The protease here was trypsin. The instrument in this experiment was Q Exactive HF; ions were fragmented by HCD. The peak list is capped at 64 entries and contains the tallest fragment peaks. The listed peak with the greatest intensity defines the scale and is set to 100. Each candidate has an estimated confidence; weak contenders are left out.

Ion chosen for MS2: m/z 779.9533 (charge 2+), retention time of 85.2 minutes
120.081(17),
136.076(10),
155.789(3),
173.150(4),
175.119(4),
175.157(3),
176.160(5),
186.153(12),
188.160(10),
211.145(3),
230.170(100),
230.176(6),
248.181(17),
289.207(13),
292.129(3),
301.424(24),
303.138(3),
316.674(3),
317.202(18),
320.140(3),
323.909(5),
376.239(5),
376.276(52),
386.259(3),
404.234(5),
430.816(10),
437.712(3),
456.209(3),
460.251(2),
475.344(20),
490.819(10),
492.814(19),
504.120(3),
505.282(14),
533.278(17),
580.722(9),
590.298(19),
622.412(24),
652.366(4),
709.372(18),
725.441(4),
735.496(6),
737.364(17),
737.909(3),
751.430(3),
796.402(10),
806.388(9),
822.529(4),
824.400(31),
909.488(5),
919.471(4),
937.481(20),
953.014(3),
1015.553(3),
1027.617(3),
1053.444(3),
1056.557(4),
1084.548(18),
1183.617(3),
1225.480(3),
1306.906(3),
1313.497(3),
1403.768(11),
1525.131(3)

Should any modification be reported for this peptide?
Yes, the peptide is modified: a TMT 6/10/11-plex tag on the N-terminus and a TMT 6/10/11-plex tag on K10.

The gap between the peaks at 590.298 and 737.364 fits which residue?
The spacing comes out at 147.066. That corresponds to phenylalanine (F), residue mass 147.068.

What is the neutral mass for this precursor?
A neutral mass of 1557.892 Da follows from (m/z − 1.00728) × 2.

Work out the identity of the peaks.
230.170 [cleaved tag]; 376.276 [y1+]; 824.400 [b6+]; 622.412 [y3+]; 475.344 [y2+]; 937.481 [b7+]; 590.298 [b4+]; 1084.548 [b8+]; 709.372 [a5+]; 317.202 [b1+]; 737.364 [b5+]; 120.081 [imm F]; 533.278 [b3+]; 505.282 [a3+]; 289.207 [a1+]; 796.402 [a6+]; 806.388 [b6-H2O+]; 735.496 [y4+]; 909.488 [a7+]; 404.234 [b2+]; 376.239 [a2+]; 919.471 [b7-H2O+]; 822.529 [y5+]; 1056.557 [a8+]; 1183.617 [b9+]; 292.129 [internal GFS]

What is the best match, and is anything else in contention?
(tmt)-SSEGFSLFVK(tmt) - very likely, 90%

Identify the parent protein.
Unconventional myosin-VIIa (Myo7a, P97479), residues 1939 to 1948.

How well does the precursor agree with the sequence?
The computed m/z is 779.9477; the error is therefore +7.2 ppm.

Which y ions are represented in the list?
y1, y2, y3, y4 and y5.